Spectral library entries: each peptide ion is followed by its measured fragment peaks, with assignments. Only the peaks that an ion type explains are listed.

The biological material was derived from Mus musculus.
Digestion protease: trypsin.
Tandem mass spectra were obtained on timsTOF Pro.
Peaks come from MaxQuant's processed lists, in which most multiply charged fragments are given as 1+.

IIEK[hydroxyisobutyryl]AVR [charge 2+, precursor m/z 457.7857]
[801.479,35] y6
[783.467,2] y6-H2O
[740.451,2] b6
[688.397,100] y5
[670.387,5] y5-H2O
[641.384,1] b5
[570.346,2] b4
[559.355,12] y4
[356.218,2] b3
[345.220,4] y3
[335.699,1] y5-H2O^2
[274.183,2] y2
[227.172,2] b2
How sure: 0.90

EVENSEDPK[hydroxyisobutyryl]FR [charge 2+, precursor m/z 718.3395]
[1435.672,100] precursor
[1306.627,2] y10
[1207.562,20] y9
[1189.540,8] y9-H2O
[1078.519,15] y8
[1061.493,1] y8-NH3
[1060.504,2] y8-H2O
[964.475,16] y7
[877.442,16] y6
[803.305,7] b7
[785.299,2] b7-H2O
[748.397,22] y5
[688.278,4] b6
[670.266,3] b6-H2O
[633.372,31] y4
[559.238,4] b5
[542.211,2] b5-NH3
[541.227,2] b5-H2O
[536.316,1] y3
[472.204,3] b4
[358.162,2] b3
[340.151,2] b3-H2O
[322.185,1] y2
How sure: 0.90

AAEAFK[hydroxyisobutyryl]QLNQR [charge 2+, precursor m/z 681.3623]
[1219.645,33] y9
[1201.634,23] y9-H2O
[1090.605,31] y8
[1020.571,28] y7+i
[1019.559,28] y7
[945.500,43] b8
[872.493,100] y6
[832.417,27] b7
[704.363,51] b6
[658.362,92] y5
[537.293,16] y8-NH3^2
[530.301,30] y4
[490.228,20] b5
[417.220,18] y3
[343.160,12] b4
How sure: 0.90

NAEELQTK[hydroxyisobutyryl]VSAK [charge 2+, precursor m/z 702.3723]
[1403.736,100] precursor
[1218.658,10] y10
[1200.636,2] y10-H2O
[1099.562,4] b9
[1089.617,13] y9
[1071.613,3] y9-H2O
[1000.495,2] b8
[960.571,21] y8
[847.489,20] y7
[786.366,3] b7
[719.429,20] y6
[645.346,2] y11^2
[618.383,6] y5
[557.256,10] b5
[540.234,1] b5-NH3
[444.171,6] b4
[424.253,2] y7^2
[404.253,3] y4
[372.174,2] int(EEL)
[305.180,6] y3
How sure: 0.90